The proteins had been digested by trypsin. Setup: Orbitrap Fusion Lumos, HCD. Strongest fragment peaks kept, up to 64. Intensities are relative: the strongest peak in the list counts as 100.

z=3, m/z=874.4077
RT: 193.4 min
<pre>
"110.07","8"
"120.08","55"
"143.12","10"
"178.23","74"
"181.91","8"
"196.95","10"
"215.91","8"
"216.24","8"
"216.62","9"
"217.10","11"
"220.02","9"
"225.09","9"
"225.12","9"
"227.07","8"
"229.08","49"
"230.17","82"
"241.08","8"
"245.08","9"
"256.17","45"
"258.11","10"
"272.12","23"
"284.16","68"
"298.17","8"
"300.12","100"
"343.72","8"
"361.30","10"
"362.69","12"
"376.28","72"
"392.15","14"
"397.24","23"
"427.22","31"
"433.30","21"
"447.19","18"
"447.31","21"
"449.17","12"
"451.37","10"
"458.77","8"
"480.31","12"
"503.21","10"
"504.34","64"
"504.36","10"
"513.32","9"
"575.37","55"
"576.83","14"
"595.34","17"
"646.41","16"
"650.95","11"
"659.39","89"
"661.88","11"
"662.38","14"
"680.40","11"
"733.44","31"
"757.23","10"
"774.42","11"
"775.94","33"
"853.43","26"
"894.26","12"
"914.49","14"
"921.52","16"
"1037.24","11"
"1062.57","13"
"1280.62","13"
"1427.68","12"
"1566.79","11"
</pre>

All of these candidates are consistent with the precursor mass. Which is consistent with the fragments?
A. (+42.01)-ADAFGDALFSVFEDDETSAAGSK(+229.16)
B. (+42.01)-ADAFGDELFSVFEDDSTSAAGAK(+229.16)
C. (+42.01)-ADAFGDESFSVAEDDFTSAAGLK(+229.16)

(+42.01)-ADAFGDELFSVFEDDSTSAAGAK(+229.16), candidate B. How many b and y ions match? 4 for A, 12 for B and 4 for C.

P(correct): 0.99
Annotation: immonium F 120.08 | b_2 229.08 | tag ion 230.17 | a_3 272.12 | b_3 300.12 | y_1 376.28 | internal-FED 392.15 | b_4 447.19 | y_2 447.31 | internal-FGDE 449.17 | y_3 504.34 | y_4 575.37 | y_5 646.41 | y_6 733.44 | y_8 921.52 | y_11 1280.62 | y_12 1427.68